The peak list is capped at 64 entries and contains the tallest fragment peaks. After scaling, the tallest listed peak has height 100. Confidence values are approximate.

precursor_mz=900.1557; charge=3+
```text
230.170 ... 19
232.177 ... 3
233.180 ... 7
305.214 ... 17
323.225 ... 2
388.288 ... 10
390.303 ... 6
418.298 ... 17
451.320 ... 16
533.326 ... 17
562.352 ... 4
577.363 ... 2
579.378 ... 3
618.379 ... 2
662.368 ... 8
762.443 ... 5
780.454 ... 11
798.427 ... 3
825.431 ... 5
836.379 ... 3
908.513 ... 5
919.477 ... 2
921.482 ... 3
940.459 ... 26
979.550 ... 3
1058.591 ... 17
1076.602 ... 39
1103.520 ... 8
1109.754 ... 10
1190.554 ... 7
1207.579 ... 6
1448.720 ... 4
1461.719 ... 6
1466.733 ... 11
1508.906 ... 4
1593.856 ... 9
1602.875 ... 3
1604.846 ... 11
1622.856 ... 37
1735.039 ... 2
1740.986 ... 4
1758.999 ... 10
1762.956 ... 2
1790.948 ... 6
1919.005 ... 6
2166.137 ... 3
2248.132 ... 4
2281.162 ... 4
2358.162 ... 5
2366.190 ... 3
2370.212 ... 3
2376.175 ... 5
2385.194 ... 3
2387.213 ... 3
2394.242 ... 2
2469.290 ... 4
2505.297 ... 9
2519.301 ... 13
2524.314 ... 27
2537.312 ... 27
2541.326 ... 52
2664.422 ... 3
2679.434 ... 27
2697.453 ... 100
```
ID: unknown

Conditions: Organism(s): Python bivittatus. Sample conditions: material: heart ventricle tissue; mixed: pooled feeding timepoints (TMT multiplex). Protease for the digest: trypsin. Instrument of acquisition: Q Exactive HF-X. Fragments with a clear isotope pattern were recalculated as singly charged ions.